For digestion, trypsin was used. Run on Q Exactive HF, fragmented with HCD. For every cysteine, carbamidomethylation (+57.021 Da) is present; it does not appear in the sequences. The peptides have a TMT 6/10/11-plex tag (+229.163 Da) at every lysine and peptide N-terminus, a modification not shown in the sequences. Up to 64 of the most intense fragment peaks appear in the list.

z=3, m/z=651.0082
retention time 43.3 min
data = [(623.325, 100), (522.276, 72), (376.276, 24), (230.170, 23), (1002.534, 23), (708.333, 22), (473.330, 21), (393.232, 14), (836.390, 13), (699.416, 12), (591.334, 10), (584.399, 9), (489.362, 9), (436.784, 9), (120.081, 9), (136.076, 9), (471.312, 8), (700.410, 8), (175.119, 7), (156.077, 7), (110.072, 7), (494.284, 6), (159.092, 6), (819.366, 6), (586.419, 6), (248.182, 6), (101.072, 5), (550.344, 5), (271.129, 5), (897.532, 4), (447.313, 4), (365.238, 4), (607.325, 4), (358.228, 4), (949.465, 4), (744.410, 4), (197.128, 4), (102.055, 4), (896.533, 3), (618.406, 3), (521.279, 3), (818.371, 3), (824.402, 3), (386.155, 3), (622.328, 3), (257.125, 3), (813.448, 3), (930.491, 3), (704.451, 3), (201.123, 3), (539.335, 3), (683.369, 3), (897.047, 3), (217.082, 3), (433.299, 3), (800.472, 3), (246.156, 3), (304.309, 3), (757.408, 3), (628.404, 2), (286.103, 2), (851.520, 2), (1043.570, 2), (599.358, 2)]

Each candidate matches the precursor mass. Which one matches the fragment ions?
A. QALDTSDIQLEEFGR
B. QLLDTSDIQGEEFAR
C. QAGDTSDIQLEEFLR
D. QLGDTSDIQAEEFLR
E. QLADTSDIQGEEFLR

B fits best. Tally of matched b and y ions: 2 for A, 13 for B, 2 for C, 4 for D and 3 for E.

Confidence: 99%
Peak annotations: [(522.276, "y4"), (230.170, "intact tag"), (1002.534, "b7"), (708.333, "y6"), (393.232, "y3"), (836.390, "y7"), (699.416, "b4"), (584.399, "b3"), (120.081, "immonium F"), (471.312, "b2"), (175.119, "y1"), (819.366, "y7-NH3"), (101.072, "immonium Q"), (358.228, "b1"), (949.465, "y8"), (102.055, "immonium E"), (818.371, "y7-H2O"), (800.472, "b5"), (246.156, "y2")]